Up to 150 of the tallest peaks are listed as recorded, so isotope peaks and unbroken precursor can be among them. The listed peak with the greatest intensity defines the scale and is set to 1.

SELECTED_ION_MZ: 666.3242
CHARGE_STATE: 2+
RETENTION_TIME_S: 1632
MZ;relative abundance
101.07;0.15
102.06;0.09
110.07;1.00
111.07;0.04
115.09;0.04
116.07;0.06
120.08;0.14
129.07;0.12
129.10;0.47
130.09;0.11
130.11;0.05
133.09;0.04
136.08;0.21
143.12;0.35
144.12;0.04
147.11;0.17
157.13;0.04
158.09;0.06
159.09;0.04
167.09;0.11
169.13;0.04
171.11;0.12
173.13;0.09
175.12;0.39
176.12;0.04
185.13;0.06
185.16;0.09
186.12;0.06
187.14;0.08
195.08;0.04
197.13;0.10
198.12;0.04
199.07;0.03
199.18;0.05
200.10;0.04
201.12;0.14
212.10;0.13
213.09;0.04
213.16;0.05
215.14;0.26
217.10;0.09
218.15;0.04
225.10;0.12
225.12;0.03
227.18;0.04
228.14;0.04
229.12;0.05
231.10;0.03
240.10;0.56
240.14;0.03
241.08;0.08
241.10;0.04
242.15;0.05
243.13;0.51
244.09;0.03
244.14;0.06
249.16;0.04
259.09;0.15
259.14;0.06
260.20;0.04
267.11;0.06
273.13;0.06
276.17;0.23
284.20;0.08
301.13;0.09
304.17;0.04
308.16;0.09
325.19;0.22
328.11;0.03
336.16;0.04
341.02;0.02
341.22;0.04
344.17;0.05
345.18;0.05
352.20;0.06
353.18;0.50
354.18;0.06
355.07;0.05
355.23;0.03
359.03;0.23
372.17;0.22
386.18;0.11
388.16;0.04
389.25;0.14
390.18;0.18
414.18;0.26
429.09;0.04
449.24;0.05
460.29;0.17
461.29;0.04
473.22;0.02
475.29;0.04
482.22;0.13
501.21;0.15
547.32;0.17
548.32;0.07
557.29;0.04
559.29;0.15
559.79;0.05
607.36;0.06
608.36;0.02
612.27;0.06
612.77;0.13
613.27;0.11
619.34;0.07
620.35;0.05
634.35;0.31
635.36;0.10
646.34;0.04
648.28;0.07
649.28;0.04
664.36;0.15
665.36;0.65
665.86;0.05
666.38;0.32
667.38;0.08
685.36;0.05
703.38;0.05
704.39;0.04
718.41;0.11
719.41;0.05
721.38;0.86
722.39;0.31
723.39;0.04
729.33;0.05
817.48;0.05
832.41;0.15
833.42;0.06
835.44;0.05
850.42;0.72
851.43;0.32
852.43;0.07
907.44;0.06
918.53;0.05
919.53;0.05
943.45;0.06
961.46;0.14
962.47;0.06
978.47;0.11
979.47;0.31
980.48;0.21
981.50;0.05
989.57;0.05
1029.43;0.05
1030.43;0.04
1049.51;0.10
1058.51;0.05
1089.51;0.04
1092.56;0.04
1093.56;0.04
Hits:
* (-17.03)-QQLEESSSALTR | 0.99
Precursor mass error: -2.0 ppm; Intensity explained: 38%; Backbone bonds with an ion: 10 of 11; Source protein: Centrosomal protein of 131 kDa (CEP131, Q9UPN4); Species: Homo sapiens; Order not fixed by the main ion series: Q1-Q2
Fragment matches: 101.07 -> imm(Q), 102.06 -> imm(E), 158.09 -> y1-NH3, 175.12 -> y1, 176.12 -> y1+i, 212.10 -> a2, 240.10 -> b2, 241.10 -> b2+i, 259.14 -> y2-NH3, 276.17 -> y2, 325.19 -> a3, 336.16 -> b3-NH3, 353.18 -> b3, 354.18 -> b3+i, 372.17 -> int. LEE, 389.25 -> y3, 460.29 -> y4, 461.29 -> y4+i, 482.22 -> b4, 547.32 -> y5, 634.35 -> y6, 635.36 -> y6+i, 703.38 -> y7-H2O, 721.38 -> y7, 722.39 -> y7+i, 723.39 -> y7+2i, 832.41 -> y8-H2O, 833.42 -> y8-H2O+i, 850.42 -> y8, 851.43 -> y8+i, 852.43 -> y8+2i, 961.46 -> y9-H2O, 962.47 -> y9-H2O+i, 979.47 -> y9

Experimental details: The sample was obtained from Homo sapiens. Ions fragmented via HCD.